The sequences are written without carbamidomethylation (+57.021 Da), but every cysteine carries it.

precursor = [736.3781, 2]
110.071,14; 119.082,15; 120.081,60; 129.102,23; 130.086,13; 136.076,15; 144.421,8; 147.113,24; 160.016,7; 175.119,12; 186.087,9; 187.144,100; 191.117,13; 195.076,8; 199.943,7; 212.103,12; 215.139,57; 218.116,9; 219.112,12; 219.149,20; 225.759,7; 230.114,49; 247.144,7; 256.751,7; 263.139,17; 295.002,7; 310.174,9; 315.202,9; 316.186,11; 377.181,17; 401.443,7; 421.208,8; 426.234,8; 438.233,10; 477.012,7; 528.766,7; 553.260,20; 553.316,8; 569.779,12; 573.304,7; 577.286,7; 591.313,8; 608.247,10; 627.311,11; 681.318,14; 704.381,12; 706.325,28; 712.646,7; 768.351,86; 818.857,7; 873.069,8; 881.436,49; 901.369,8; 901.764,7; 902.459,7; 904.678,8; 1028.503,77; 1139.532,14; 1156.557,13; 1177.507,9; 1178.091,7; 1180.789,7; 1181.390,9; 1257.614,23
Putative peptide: TLTQFISQDQYK
Probability correct: 0.99
Alternative assignments: none
Mods: none
Error: +4.2 ppm
Explained intensity: 67%
Bonds covered: 10 of 11
Protein match: glucan 1,3-beta-glucosidase (A0A0F7SWX9)
Position in protein: 450-461
Protein's organism: Phaffia rhodozyma
Stretches of unproven order: T1-L2
Ions assigned: immonium F 120.081 | y1-18 129.102 | y1-17 130.086 | immonium Y 136.076 | y1 147.113 | a2 187.144 | internal TQ-18 212.103 | b2 215.139 | internal TQ 230.114 | y2 310.174 | b3 316.186 | internal TQF 377.181 | y3-17 421.208 | b4-18 426.234 | y3 438.233 | y4 553.260 | y9-18^2 569.779 | b5-18 573.304 | b5 591.313 | y5 681.318 | y6 768.351 | y7 881.436 | b8-17 902.459 | y8 1028.503 | y9-17 1139.532 | y9 1156.557 | y10 1257.614

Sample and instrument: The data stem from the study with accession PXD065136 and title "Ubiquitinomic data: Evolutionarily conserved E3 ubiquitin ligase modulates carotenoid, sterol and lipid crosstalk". The sample was prepared from Phaffia rhodozyma. Sample details: strain: CBS 6938; material: cells; time: 12 h culture; extract: K-ε-GG ubiquitin remnant peptide enrichment. For digestion, trypsin was used. Instrument used: Q Exactive HF-X. Fragmentation used: HCD.